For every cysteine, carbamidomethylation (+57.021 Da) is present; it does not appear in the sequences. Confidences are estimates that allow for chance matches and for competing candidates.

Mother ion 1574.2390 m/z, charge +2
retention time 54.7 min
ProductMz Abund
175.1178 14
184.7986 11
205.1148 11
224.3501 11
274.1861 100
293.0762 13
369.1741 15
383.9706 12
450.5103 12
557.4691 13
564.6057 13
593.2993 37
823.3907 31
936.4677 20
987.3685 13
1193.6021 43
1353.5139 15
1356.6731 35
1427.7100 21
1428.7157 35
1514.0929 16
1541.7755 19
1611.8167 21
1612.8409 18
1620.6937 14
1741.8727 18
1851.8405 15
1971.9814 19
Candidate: VGYDNNTLDWGTAEALAYGSLLTEGFDVR
Probability correct: 0.90
Mods: none | Precursor error: -6.3 ppm | Species: Flavobacterium johnsoniae | Precursor neutral mass: 3146.463 Da | Order not shown by the fragments: V1-E14, A15-L16, G19-L21, T23-E24, G25-D27
Peak identities: 175.1178 -> y1, 274.1861 -> y2, 593.2993 -> y5, 823.3907 -> y7, 936.4677 -> y8, 1193.6021 -> y11, 1356.6731 -> y12, 1427.7100 -> y13, 1428.7157 -> y13 isotope, 1611.8167 -> y15

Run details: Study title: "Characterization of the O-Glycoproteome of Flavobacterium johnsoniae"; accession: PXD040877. The sample derives from Flavobacterium johnsoniae UW101. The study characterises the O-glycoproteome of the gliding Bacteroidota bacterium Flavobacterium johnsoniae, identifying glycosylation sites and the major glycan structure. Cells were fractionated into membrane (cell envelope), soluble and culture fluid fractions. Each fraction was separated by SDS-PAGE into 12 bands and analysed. Recorded for this sample: strain: UW101; material: soluble fraction; extract: SDS-PAGE gel bands, trypsin digest. The protease used was trypsin. Measurements were performed with Orbitrap Fusion Lumos as the instrument.